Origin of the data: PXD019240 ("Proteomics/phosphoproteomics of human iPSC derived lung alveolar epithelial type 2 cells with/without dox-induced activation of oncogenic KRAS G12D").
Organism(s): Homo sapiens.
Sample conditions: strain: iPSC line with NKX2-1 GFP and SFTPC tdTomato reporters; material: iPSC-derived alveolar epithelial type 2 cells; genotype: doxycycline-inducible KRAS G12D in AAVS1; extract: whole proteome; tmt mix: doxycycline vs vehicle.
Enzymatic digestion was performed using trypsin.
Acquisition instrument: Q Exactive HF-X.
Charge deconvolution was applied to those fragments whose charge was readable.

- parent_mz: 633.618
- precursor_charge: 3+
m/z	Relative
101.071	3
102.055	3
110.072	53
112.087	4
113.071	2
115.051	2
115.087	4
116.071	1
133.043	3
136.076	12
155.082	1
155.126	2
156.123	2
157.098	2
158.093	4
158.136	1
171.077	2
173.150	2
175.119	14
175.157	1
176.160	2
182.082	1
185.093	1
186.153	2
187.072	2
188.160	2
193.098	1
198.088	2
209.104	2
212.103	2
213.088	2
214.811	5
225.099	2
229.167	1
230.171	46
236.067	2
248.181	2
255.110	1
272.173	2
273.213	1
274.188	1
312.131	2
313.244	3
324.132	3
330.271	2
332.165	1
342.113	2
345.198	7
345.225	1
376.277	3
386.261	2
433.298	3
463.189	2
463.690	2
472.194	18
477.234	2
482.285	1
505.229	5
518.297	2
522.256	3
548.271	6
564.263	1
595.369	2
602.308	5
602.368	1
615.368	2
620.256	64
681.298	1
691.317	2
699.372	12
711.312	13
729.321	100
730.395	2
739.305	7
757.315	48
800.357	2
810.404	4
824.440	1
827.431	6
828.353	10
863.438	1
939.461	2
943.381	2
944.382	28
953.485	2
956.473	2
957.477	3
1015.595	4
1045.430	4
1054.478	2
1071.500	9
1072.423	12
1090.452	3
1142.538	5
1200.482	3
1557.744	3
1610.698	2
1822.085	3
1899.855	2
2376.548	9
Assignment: [TMT6plex]-DC[Carbamidomethyl]DHADEQK[TMT6plex]C[Carbamidomethyl]Y
Reliability: confident
Formula: C72[13C]8H121N19[15N]2O28S2
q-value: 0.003
Protein match: CCHC-type zinc finger nucleic acid binding protein (CNBP, P62633)
Protein positions: 110-120
Species: Homo sapiens
Measured neutral mass: 1897.832 Da
Specificity: one end was not made by the enzyme
Stretches of unproven order: none
Peak annotations: {"182.082": "y1", "342.113": "y2", "699.372": "y3", "827.431": "y4", "956.473": "y5", "1071.500": "y6", "1142.538": "y7", "345.198": "b1", "505.229": "b2", "620.256": "b3", "757.315": "b4", "828.353": "b5", "943.381": "b6", "472.194": "b6^2", "1072.423": "b7", "1200.482": "b8", "1557.744": "b9", "810.404": "y4-17", "1054.478": "y6-17", "739.305": "b4-18", "463.189": "b6-18^2", "477.234": "a2", "729.321": "a4", "800.357": "a5", "187.072": "internal AD", "209.104": "internal HA", "324.132": "internal DHA", "518.297": "internal K[TMT6plex]C[Carbamidomethyl]", "615.368": "internal EQK[TMT6plex]", "730.395": "internal DEQK[TMT6plex]", "101.071": "Q immonium", "102.055": "E immonium", "110.072": "H immonium", "133.043": "C(cam) immonium", "136.076": "Y immonium", "230.171": "intact tag"}